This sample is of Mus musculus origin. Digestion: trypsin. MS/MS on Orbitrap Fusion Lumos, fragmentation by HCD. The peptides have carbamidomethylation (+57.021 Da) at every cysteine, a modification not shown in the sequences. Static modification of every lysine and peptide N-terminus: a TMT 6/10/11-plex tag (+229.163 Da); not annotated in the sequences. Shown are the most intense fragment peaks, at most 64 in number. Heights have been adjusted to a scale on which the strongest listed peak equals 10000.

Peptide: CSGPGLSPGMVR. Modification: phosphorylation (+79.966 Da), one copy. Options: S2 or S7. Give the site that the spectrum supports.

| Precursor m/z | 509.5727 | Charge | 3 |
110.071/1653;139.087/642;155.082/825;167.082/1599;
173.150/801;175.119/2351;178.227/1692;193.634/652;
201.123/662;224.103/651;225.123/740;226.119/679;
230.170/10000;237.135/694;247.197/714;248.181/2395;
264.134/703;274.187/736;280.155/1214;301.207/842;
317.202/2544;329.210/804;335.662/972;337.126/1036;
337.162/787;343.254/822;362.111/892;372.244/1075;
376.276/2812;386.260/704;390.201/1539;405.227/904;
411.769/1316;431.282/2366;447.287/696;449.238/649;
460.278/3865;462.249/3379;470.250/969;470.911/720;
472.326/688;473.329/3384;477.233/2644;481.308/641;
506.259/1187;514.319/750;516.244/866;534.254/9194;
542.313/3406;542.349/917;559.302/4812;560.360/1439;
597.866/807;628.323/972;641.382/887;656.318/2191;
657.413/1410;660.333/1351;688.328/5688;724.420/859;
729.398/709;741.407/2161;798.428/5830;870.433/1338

It is S7, and not S2, that fits b2 at 477.233, b3 at 534.254 and b5 at 688.328. The modified residue is S7: CSGPGLS(ph)PGMVR.

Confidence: very strong
Fragment ions: 155.08 (int GP) | 175.12 (y1) | 230.17 (tag ion) | 274.19 (y2) | 280.16 (y5²⁺) | 390.20 (b1) | 405.23 (y3) | 449.24 (a2) | 462.25 (y4) | 477.23 (b2) | 506.26 (a3) | 516.24 (b3-H2O) | 534.25 (b3) | 559.30 (y5) | 628.32 (y6-H3PO4) | 660.33 (a5) | 688.33 (b5) | 741.41 (y7-H3PO4) | 798.43 (y8-H3PO4) | 870.43 (b7-H3PO4)